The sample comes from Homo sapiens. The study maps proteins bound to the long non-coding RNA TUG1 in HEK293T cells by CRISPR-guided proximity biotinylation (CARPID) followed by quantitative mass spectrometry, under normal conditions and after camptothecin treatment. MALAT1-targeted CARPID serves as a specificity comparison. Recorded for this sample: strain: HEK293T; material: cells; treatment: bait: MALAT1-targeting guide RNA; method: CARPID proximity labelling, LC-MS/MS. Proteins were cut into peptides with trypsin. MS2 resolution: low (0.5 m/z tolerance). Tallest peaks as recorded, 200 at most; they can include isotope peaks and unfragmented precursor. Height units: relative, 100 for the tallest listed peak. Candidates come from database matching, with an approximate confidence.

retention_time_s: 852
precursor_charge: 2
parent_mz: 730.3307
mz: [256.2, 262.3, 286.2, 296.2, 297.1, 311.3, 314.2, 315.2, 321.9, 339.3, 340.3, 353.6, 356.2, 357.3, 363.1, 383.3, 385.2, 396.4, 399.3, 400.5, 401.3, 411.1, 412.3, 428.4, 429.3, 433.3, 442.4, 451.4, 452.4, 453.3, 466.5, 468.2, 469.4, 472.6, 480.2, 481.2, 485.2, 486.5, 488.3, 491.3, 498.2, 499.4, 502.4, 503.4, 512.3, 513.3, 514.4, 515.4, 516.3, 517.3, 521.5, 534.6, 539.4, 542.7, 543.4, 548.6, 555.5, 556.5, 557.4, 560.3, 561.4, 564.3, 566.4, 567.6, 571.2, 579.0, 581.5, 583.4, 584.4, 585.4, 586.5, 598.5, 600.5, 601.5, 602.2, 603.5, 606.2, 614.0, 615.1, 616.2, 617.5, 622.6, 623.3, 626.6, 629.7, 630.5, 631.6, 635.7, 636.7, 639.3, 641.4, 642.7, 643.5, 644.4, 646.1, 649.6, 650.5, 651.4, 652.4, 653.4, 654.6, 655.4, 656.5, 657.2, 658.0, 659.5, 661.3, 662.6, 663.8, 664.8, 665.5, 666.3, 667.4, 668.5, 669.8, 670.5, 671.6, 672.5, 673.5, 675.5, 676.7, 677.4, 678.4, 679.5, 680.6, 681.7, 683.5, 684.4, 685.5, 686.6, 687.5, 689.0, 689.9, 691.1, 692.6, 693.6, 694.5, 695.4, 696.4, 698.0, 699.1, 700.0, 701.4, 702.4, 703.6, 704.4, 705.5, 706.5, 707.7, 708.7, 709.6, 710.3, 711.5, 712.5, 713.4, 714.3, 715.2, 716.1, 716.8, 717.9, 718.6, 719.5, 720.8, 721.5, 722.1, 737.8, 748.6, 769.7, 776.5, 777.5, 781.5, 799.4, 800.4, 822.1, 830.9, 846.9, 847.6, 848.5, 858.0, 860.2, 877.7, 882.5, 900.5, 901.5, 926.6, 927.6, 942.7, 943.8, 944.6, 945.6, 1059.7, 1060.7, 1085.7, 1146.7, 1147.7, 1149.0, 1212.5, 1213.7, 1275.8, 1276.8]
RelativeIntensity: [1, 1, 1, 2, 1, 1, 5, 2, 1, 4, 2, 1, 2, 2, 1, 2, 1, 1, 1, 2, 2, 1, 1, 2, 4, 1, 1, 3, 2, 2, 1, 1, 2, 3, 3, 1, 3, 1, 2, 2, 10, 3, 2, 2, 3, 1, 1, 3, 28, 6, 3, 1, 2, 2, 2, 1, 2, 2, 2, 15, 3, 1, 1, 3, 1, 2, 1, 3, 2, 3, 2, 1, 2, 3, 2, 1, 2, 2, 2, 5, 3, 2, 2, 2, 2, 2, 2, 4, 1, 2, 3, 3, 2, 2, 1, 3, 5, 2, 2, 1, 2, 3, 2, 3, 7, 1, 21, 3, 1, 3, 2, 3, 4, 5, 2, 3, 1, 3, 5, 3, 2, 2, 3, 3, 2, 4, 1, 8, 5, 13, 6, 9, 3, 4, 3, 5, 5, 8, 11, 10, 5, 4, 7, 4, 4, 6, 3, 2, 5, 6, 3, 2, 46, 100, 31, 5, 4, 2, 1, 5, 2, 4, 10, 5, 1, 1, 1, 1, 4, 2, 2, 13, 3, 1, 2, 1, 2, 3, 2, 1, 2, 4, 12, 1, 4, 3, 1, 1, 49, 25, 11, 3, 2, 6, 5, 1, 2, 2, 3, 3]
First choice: SPQ(deam)SDPADTPTNTK [98%]
Modified residues: deamidation on Q3 | Molecular formula: C59H94N16O27 | Theoretical neutral mass: 1458.6474 Da | Backbone bonds with an ion: 8 of 13 | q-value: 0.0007 | Protein: Proliferation marker protein Ki-67 (MKI67, P46013) | Protein positions: 1861-1874 | Order taken from the database: S1-Q3, P10-N12, T13-K14
Peak annotations:
296.2	b3-H2O+
314.2	b3+
488.3	a5+
498.2	b5-H2O+
516.3	b5+
517.3	b5+ 13C
560.3	y5+
561.4	y5+ 13C
585.4	a6+
644.4	y6-NH3+
661.3	y6+
667.4	b7-NH3+
684.4	b7+
776.5	y7+
777.5	y7+ 13C
799.4	b8+
800.4	b8+ 13C
847.6	y8+
900.5	b9+
901.5	b9+ 13C
926.6	y9-H2O+
944.6	y9+
945.6	y9+ 13C
1059.7	y10+
1060.7	y10+ 13C
1146.7	y11+
1147.7	y11+ 13C
1212.5	b12+
1213.7	b12+ 13C